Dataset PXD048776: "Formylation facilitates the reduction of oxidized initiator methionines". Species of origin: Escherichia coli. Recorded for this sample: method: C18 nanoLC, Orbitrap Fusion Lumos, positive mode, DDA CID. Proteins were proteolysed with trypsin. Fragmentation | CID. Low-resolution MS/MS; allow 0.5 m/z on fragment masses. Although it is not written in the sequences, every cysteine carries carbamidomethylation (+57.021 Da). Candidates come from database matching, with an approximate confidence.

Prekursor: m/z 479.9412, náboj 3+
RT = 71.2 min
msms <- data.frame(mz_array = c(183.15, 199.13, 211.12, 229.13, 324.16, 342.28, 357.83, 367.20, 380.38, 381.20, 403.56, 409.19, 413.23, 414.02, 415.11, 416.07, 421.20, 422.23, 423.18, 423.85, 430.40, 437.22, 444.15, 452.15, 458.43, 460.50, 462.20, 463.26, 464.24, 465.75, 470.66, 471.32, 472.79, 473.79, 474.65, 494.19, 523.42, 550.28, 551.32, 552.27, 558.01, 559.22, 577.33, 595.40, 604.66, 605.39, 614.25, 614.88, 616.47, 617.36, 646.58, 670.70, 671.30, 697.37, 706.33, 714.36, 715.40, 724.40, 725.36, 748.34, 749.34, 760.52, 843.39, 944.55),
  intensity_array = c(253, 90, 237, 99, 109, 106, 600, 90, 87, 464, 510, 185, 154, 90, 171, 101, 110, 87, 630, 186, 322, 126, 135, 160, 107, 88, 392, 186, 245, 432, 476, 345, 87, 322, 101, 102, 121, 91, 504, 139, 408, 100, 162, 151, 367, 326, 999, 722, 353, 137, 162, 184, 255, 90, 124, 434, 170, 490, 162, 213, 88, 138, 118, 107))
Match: PLLGTLEYGLPHK (confidence 0.99)
Mods: none
Calculated mass: 1436.8028 Da
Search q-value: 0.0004
Organism: Escherichia coli
Order not shown by the fragments: P1-L2, G4-L6, L10-H12
Ions assigned:
183.15	a2
211.12	b2
324.16	b3
357.83	y6++
381.20	y3 or b4
444.15	b8++
472.79	b9++
494.19	y4
551.32	y5
552.27	y5 M+1
558.01	y10++
577.33	b6-H2O
595.40	b6
614.25	y11++
646.58	b12++
697.37	y6-NH3
714.36	y6
715.40	y6 M+1
724.40	b7
725.36	b7 M+1
843.39	y7
944.55	b9